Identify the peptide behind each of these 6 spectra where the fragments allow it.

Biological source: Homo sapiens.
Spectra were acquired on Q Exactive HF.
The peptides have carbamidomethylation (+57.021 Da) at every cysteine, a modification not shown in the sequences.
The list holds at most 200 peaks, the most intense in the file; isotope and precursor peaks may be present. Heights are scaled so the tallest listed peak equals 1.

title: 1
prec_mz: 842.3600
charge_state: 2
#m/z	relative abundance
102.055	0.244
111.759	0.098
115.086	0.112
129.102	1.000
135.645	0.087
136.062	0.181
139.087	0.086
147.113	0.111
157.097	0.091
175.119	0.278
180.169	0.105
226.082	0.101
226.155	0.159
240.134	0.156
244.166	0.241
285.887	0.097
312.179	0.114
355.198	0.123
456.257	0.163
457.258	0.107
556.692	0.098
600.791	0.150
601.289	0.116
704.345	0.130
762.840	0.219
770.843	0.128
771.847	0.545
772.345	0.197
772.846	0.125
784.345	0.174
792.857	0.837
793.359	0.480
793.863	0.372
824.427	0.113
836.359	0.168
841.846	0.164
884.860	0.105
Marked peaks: none
Putative peptide: no peptide assigned

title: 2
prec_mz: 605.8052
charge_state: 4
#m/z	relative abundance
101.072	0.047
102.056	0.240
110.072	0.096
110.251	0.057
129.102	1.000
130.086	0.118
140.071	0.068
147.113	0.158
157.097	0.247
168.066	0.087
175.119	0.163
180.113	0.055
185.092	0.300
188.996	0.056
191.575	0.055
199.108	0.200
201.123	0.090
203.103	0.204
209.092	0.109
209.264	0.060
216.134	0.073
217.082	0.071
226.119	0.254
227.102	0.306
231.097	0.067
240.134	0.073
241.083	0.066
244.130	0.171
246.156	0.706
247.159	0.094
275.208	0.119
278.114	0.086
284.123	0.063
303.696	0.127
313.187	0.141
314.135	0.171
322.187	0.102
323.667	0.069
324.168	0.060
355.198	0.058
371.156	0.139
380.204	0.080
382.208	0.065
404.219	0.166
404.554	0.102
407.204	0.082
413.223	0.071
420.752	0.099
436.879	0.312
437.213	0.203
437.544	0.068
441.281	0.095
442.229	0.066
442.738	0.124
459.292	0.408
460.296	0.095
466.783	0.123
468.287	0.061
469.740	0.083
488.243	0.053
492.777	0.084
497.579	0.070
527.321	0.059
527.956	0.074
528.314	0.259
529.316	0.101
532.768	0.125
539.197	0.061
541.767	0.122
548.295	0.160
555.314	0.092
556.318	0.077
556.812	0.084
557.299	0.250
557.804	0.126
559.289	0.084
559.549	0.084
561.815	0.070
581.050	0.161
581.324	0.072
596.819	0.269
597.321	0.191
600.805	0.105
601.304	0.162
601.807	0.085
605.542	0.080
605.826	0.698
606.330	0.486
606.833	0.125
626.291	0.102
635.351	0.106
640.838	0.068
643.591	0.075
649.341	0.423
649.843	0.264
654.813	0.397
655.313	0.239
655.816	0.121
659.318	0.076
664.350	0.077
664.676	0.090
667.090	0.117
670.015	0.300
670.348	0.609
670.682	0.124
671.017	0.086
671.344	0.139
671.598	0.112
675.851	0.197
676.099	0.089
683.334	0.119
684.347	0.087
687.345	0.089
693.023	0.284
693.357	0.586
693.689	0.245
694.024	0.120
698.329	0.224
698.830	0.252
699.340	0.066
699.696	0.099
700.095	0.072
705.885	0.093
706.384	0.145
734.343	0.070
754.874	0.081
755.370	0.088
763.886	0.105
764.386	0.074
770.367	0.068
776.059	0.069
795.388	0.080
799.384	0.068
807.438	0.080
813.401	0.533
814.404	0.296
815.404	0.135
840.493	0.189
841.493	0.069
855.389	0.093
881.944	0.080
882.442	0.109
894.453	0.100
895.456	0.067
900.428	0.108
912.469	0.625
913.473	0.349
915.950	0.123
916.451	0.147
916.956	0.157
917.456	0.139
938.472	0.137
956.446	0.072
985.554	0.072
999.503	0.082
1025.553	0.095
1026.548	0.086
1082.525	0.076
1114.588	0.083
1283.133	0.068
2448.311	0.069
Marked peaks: 147.113 is y1 +K; 275.208 is y2 +K; 459.292 is y4 +PS; 626.291 is y5 +S(+79.97); 938.472 is y8 +PSK; 469.740 is y8^2; 1082.525 is y10 +GS; 541.767 is y10^2; 654.813 is y12^2 +PE; 436.879 is y12^3; 754.874 is y14^2 +LS; 185.092 is b2 +SP; 314.135 is b3 +E; 442.229 is b4 +K; 555.314 is b5 +I; 813.401 is b7 +EE; 407.204 is b7^2; 912.469 is b8 +V; 1025.553 is b9 +L; 129.102 is y1-H2O; 130.086 is y1-NH3; 441.281 is y4-H2O; 528.314 is y5-H3PO4; 840.493 is y8-H3PO4; 420.752 is y8-H3PO4^2; 492.777 is y10-H3PO4^2; 557.299 is y11-H3PO4^2; 649.341 is y13-H3PO4^2; 705.885 is y14-H3PO4^2; 795.388 is b7-H2O; 894.453 is b8-H2O; 157.097 is a2; 527.321 is a5; 601.304 is prec-H2O^4; 199.108 is int PE-CO; 201.123 is int LS; 209.092 is int PE-H2O; 216.134 is int SK; 227.102 is int PE; 284.123 is int PEG; 313.187 is int PSK; 355.198 is int PEK; 371.156 is int SPEG; 468.287 is int PEKI; 597.321 is int PEKIE; 102.056 is Imm-E; 437.213 is y12^3 isotope; 437.544 is y12^3 2nd isotope; 460.296 is y4 isotope; 529.316 is y5-H3PO4 isotope; 557.804 is y11-H3PO4^2 isotope; 649.843 is y13-H3PO4^2 isotope; 655.313 is y12^2 isotope; 655.816 is y12^2 2nd isotope; 706.384 is y14-H3PO4^2 isotope; 755.370 is y14^2 isotope; 814.404 is b7 isotope; 815.404 is b7 2nd isotope; 841.493 is y8-H3PO4 isotope; 895.456 is b8-H2O isotope; 913.473 is b8 isotope; 1026.548 is b9 isotope
Putative peptide: SPEKIEEVLSPEGSPSKS(+79.97)PSKK (98%)

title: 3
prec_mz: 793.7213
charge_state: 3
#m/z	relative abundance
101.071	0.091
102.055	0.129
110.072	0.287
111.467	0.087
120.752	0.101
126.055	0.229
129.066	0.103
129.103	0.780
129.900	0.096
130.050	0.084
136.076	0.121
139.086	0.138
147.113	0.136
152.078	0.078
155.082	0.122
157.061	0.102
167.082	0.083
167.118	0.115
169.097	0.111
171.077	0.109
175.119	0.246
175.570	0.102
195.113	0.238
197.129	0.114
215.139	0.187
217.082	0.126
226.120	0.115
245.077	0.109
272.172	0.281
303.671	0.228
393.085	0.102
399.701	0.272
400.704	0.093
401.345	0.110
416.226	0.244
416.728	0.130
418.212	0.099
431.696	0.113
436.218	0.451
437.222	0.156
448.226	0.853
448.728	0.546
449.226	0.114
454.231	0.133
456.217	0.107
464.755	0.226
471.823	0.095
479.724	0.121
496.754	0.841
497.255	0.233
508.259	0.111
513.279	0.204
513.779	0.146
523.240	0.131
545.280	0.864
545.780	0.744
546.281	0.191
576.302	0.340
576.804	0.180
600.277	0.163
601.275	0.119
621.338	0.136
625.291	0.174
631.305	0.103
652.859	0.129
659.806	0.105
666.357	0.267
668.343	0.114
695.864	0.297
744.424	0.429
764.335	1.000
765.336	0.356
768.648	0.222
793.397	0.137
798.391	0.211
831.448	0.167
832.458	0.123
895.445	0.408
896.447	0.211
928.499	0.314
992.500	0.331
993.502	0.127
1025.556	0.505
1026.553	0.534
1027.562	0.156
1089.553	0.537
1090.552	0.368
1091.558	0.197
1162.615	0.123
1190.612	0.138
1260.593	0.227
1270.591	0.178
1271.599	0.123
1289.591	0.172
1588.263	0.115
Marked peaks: none
Putative peptide: none found

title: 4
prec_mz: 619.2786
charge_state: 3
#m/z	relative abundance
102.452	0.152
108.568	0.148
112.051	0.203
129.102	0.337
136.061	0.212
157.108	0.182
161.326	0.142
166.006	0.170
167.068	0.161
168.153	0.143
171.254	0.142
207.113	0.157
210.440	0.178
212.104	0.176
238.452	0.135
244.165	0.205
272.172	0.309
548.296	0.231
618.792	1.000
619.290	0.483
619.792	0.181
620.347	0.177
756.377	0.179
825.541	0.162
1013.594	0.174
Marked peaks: none
Putative peptide: unassigned

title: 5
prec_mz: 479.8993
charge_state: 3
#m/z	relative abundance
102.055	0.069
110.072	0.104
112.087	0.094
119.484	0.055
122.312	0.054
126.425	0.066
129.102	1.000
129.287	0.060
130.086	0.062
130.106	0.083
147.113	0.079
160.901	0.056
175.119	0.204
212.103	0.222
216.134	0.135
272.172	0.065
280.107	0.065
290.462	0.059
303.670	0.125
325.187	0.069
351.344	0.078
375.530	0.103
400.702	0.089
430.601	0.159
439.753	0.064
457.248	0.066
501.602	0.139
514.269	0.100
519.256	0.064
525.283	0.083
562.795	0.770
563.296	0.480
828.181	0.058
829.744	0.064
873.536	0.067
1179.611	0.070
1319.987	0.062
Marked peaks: none
Putative peptide: no peptide assigned

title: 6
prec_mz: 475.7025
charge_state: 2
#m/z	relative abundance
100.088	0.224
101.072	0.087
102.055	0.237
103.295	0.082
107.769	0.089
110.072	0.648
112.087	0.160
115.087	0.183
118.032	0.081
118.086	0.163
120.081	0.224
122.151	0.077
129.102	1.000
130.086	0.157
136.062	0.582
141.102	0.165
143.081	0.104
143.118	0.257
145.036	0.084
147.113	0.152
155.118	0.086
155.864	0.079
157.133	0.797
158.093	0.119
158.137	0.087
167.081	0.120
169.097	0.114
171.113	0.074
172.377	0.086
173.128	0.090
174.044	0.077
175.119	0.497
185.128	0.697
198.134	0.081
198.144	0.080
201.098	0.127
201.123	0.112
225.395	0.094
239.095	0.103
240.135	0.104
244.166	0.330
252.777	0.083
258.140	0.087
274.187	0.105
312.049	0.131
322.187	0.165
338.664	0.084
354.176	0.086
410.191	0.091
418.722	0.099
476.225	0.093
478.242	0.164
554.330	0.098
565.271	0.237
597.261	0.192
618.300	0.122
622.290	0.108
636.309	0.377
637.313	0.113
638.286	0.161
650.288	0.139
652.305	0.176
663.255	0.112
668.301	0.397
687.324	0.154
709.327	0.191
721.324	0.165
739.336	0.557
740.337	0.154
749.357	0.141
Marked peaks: 175.119 is y1 +R; 663.255 is y5; 201.123 is b2 +LS; 158.093 is y1-NH3; 478.242 is y4-H3PO4; 565.271 is y5-H3PO4; 652.305 is y6-H3PO4; 739.336 is y7-H3PO4; 173.128 is a2; 112.087 is Imm-R-NH3; 120.081 is Imm-F; 740.337 is y7-H3PO4 isotope
Putative peptide: LSSSFSS(+79.97)R (45%); LSSSFS(+79.97)SR (30%); LSSS(+79.97)FSSR (20%)
The site of the modification is ambiguous.